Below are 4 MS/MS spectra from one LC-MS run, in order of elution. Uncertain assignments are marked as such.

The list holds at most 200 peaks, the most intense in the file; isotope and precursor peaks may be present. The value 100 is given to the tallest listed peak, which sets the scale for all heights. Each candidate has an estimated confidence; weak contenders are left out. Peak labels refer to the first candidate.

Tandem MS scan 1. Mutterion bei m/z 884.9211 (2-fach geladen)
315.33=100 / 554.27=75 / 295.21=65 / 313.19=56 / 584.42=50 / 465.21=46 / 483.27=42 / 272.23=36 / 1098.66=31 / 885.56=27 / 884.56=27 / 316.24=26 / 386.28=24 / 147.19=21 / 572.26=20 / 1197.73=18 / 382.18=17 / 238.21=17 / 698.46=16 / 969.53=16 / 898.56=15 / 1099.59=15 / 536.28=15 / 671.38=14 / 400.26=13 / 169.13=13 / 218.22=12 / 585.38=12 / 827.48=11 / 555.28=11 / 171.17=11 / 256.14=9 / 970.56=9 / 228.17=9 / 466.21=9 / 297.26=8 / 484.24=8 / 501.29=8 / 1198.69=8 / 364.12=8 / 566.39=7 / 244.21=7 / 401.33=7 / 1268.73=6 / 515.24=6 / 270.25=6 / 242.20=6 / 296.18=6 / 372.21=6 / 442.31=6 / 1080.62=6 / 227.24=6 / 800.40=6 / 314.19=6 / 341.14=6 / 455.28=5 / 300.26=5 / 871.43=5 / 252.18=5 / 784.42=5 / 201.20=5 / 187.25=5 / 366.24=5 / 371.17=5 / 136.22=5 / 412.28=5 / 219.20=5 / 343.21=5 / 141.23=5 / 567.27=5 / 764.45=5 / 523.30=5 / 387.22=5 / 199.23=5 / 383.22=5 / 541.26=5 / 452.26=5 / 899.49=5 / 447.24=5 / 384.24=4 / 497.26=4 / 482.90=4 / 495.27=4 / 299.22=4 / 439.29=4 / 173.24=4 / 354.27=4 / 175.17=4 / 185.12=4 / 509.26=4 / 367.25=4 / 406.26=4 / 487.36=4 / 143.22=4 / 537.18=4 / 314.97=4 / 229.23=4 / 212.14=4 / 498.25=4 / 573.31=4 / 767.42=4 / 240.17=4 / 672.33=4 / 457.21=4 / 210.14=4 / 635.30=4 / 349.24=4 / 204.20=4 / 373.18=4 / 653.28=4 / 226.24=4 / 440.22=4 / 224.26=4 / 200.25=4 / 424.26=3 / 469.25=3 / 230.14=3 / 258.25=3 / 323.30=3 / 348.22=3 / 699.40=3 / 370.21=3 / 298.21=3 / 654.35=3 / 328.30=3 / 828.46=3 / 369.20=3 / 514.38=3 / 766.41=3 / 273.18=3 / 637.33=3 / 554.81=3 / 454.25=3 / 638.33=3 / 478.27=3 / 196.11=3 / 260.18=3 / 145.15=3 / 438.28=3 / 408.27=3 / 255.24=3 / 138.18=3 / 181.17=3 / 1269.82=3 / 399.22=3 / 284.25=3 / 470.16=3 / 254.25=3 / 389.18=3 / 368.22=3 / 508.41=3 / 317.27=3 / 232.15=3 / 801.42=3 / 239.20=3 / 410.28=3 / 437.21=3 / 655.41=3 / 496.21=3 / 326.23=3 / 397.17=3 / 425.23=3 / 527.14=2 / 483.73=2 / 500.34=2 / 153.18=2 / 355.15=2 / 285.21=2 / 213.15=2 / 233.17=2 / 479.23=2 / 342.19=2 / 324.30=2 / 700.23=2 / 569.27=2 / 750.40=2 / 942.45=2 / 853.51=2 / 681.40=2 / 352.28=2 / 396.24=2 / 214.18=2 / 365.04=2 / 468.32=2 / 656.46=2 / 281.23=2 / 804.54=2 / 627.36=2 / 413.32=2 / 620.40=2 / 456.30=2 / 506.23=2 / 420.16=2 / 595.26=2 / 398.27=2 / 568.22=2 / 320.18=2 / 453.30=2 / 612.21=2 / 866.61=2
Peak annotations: y1 +K = 147.19 | y2 +A = 218.22 | y3 +P = 315.33 | y4 +A = 386.28 | y5 +T = 487.36 | y6 +P = 584.42 | y7 +N = 698.46 | y8 +E = 827.48 | y9 +A = 898.56 | y10 +A = 969.53 | y11 +E = 1098.66 | y12 +V = 1197.73 | y13 +A = 1268.73 | b2 +AN(-nh3) = 169.13 | b3 +S = 256.14 | b4 +G = 313.19 | b5 +S = 400.26 | b6 +T = 501.29 | b7 +A = 572.26 | b8 +V = 671.38 | b9 +E = 800.40 | b10 +A = 871.43 | b11 +A = 942.45 | y3-H2O = 297.26 | y11-H2O = 1080.62 | b3-H2O = 238.21 | b4-H2O = 295.21 | b5-H2O = 382.18 | b6-H2O = 483.27 | b7-H2O = 554.27 | a3 = 228.17 | a5 = 372.21 | y4 13C = 387.22 | b7 13C = 573.31 | y6 13C = 585.38 | b8 13C = 672.33 | y7 13C = 699.40 | b9 13C = 801.42 | y8 13C = 828.46 | y9 13C = 899.49 | y10 13C = 970.56 | y11 13C = 1099.59 | y12 13C = 1198.69 | y13 13C = 1269.82
Best hit: AN(-nh3)SGSTAVEAAENPTAPAK, probability 70%; other, probability 30%

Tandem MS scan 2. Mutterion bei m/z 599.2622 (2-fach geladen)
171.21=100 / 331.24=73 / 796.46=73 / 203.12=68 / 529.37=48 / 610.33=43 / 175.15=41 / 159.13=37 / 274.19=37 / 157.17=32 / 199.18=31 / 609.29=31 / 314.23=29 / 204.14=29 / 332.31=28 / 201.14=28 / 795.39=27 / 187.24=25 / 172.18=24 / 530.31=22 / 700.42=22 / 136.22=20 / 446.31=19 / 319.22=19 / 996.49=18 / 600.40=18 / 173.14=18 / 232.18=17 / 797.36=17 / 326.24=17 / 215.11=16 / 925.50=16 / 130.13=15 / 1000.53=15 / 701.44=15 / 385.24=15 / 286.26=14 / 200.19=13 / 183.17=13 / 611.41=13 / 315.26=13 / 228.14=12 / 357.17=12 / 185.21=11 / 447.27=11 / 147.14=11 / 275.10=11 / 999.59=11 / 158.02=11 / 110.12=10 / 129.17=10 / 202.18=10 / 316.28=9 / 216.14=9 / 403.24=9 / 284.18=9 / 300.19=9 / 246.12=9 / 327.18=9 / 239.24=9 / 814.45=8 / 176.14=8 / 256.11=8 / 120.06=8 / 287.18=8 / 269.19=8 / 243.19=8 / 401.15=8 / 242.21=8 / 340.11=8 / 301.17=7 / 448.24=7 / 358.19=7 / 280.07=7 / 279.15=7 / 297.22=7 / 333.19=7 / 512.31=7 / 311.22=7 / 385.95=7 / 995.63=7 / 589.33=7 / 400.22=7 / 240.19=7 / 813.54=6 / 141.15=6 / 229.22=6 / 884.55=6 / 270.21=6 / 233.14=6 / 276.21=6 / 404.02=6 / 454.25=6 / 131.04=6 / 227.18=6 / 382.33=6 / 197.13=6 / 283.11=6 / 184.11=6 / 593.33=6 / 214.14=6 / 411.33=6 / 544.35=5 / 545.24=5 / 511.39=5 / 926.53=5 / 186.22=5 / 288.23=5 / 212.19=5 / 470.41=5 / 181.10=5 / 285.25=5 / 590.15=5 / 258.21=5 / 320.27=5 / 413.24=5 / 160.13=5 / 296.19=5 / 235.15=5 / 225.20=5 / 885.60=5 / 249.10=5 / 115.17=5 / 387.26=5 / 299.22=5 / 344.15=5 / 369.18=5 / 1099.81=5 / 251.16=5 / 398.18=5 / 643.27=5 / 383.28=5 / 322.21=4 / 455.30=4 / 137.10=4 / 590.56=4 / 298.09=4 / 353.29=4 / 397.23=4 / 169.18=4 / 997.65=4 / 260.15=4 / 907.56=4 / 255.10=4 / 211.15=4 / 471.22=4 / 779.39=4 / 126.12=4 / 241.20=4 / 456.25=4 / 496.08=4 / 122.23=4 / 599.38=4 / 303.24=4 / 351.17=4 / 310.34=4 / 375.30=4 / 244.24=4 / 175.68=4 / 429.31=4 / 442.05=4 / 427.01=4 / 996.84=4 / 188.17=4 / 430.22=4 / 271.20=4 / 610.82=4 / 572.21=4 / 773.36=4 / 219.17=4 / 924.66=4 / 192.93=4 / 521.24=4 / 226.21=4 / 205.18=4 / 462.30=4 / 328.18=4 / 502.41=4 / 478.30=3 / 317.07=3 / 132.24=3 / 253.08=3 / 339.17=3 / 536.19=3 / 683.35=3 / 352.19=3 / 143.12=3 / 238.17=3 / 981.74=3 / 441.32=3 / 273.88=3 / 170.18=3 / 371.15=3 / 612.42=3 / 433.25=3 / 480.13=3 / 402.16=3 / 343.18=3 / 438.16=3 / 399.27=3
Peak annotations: y1 +R = 175.15 | y2 +G = 232.18 | y3 +V = 331.24 | y4 +D = 446.31 | y5 +Y = 609.29 | y6 +W = 795.39 | b2 +SD = 203.12 | b3 +A = 274.19 | b4 +E = 403.24 | b5 +W = 589.33 | y1-H2O = 157.17 | y2-NH3 = 215.11 | y3-NH3 = 314.23 | b3-H2O = 256.11 | b4-H2O = 385.24 | a3 = 246.12 | Imm-Y = 136.22 | Imm-W = 159.13
Best hit: SDAEWYDVGR, probability 99%

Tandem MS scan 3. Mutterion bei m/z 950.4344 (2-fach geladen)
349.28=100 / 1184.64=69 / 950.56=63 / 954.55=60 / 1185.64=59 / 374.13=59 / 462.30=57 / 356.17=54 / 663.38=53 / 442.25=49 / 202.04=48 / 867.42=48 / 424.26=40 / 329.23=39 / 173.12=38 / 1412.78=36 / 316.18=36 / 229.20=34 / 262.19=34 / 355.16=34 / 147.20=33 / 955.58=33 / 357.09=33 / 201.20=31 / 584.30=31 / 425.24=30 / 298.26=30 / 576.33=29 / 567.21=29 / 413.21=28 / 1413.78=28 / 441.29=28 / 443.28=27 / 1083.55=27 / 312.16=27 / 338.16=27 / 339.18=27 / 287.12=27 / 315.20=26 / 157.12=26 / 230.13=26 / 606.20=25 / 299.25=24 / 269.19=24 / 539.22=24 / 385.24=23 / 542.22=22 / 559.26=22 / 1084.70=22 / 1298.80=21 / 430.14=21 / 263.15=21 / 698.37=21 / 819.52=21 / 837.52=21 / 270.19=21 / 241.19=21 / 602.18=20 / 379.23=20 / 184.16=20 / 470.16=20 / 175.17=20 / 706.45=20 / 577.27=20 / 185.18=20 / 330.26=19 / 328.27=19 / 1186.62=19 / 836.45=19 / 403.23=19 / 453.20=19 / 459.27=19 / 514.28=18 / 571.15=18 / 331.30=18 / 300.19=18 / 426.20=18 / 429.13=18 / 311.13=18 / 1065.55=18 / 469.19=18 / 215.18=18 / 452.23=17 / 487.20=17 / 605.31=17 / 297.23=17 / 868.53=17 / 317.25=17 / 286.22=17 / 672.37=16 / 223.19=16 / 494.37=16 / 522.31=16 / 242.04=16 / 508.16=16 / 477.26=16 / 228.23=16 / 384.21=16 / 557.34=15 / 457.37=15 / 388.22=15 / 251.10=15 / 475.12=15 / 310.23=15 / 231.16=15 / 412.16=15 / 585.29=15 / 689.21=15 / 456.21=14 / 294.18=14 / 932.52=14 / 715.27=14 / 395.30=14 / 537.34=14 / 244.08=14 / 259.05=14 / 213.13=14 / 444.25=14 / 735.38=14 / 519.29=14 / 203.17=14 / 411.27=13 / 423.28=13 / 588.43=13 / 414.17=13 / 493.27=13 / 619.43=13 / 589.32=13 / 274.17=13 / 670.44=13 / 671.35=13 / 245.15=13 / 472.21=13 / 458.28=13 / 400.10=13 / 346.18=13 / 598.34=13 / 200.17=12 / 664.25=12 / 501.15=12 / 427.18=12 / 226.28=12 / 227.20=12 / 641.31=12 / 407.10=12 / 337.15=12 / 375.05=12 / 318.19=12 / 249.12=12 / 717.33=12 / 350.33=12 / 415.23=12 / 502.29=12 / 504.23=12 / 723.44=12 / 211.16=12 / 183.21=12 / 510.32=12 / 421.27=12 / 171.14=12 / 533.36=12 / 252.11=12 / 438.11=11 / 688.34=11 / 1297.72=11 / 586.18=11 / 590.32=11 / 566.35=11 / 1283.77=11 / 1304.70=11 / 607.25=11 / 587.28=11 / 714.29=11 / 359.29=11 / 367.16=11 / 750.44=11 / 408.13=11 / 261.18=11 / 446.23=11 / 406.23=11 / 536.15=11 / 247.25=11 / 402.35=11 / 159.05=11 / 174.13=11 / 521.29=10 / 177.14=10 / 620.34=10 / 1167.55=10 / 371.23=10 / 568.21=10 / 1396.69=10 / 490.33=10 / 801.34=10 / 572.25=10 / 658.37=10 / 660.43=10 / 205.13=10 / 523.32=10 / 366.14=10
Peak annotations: y1 +K = 147.20 | y2 +D = 262.19 | y3 +S = 349.28 | y4 +I = 462.30 | y5 +N = 576.33 | y6 +S = 663.38 | y8 +GF = 867.42 | y9 +S = 954.55 | y10 +E = 1083.55 | y11 +T = 1184.64 | y12 +I = 1297.72 | y13 +D = 1412.78 | b2 +GD = 173.12 | b3 +N = 287.12 | b4 +S = 374.13 | b5 +L = 487.20 | b3-H2O = 269.19 | b4-H2O = 356.17 | b6-H2O = 584.30 | b7-NH3 = 698.37 | a4 = 346.18 | a5 = 459.27 | y3 13C = 350.33 | b4 13C = 375.05 | y6 13C = 664.25 | y8 13C = 868.53 | y9 13C = 955.58 | y10 13C = 1084.70 | y11 13C = 1185.64 | y13 13C = 1413.78
Best hit: GDNSLDITESGFSNISDK isolated at M+1, probability 99%

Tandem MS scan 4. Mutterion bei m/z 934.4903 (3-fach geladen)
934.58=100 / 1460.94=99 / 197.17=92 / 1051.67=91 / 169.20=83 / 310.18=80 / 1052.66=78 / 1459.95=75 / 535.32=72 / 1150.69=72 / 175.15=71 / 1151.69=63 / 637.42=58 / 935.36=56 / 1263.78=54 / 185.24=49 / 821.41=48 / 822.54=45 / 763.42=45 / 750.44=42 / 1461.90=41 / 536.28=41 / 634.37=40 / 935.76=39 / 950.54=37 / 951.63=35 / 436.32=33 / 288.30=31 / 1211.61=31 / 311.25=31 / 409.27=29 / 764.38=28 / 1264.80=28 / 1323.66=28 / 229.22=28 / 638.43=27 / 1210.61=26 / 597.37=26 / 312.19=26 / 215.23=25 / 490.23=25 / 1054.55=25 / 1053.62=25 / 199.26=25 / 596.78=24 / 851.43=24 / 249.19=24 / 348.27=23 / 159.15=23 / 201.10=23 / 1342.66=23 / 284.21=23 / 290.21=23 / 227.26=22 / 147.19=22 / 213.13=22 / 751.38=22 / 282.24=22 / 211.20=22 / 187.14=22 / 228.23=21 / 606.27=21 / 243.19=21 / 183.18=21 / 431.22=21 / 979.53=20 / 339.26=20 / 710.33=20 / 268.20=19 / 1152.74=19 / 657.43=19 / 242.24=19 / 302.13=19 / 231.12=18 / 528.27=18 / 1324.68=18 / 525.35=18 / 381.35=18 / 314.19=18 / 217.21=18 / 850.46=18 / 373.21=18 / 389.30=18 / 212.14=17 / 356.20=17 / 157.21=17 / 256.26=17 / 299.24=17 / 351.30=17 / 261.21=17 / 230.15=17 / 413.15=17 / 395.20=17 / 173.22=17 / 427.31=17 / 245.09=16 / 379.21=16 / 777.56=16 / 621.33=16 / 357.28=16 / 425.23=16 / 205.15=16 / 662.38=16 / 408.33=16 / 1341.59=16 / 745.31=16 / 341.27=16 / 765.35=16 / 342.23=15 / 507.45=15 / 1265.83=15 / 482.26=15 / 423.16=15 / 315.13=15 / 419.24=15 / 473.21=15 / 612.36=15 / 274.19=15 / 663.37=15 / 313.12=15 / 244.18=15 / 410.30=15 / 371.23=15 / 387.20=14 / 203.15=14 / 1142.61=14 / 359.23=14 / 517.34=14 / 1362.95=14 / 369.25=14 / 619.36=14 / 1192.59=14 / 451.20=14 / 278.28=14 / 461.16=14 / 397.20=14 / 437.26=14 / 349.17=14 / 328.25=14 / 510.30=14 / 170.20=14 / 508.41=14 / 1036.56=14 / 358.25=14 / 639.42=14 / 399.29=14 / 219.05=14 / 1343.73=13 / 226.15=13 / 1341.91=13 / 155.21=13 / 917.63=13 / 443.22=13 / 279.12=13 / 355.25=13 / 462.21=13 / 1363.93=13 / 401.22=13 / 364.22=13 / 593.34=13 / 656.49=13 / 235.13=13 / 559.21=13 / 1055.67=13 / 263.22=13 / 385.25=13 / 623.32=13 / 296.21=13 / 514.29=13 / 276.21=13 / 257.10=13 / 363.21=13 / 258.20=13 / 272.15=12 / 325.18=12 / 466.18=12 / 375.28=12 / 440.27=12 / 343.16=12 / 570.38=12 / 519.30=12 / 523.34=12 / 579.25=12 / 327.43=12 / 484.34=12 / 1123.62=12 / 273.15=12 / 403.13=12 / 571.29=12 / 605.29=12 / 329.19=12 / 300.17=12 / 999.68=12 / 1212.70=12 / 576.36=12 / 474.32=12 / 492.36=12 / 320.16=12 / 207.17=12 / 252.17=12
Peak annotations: y1 +R = 175.15 | y2 +D = 290.21 | y3 +V = 389.30 | y5 +TF = 637.42 | y6 +L = 750.44 | y7 +A = 821.41 | y8 +E = 950.54 | y9 +T = 1051.67 | y10 +V = 1150.69 | y11 +L = 1263.78 | y13 +PV = 1459.95 | b2 +SP = 185.24 | b3 +N = 299.24 | b4 +H = 436.32 | b5 +V = 535.32 | b6 +V = 634.37 | b7 +E = 763.42 | b8 +S = 850.46 | b10 +FG = 1054.55 | y2-H2O = 272.15 | y3-H2O = 371.23 | y5-H2O = 619.36 | b4-NH3 = 419.24 | b5-H2O = 517.34 | b9-H2O = 979.53 | b10-H2O = 1036.56 | b12-H2O = 1210.61 | b12-NH3 = 1211.61 | y1-H2O or a2 = 157.21 | y5 13C = 638.43 | y6 13C = 751.38 | b7 13C = 764.38 | b10 13C = 1055.67 | y10 13C = 1151.69 | b12-NH3 13C = 1212.70 | y11 13C = 1264.80
Best hit: SPNHVVESFGSSLPVLVTEALTFVDR isolated at M+1, probability 99%

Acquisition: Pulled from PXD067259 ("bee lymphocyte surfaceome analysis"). Species: Apis mellifera. Digest: trypsin. Precursors were fragmented using HCD; instrument: Orbitrap Exploris 240. Expect fragment mass errors of up to 0.5 m/z.